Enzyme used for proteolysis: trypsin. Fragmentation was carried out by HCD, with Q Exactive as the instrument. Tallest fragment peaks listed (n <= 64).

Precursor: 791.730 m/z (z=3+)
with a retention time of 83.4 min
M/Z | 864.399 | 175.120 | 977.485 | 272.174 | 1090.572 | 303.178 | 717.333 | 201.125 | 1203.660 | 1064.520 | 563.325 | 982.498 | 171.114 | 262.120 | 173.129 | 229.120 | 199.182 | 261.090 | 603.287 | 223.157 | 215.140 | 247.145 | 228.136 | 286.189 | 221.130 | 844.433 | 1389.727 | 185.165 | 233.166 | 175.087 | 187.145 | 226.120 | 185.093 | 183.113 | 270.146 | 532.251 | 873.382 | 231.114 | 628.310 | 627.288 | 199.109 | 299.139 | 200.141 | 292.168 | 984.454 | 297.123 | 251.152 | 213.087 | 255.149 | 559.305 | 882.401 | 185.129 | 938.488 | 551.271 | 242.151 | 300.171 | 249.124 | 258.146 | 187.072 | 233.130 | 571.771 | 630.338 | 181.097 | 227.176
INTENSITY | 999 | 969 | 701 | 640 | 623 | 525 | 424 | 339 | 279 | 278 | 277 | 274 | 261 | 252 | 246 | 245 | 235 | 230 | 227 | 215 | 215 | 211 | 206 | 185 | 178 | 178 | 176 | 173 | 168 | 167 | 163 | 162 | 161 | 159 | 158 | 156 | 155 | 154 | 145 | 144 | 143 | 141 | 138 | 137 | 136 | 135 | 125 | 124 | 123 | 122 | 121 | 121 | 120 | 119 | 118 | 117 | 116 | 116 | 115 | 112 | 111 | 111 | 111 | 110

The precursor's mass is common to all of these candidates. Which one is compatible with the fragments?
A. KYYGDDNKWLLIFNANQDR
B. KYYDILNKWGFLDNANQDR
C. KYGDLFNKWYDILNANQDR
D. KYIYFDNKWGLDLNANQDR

The answer is KYYGDDNKWLLIFNANQDR, option A. Matched b and y ions stand at 12 for A, 5 for B, 5 for C and 5 for D.

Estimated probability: 99%
Fragment assignments:
y1	175.120
y4	532.251
y5	603.287
y6	717.333
y7	864.399
y8	977.485
y9	1090.572
y10	1203.660
y11	1389.727
b2	292.168
b5	627.288
b8	984.454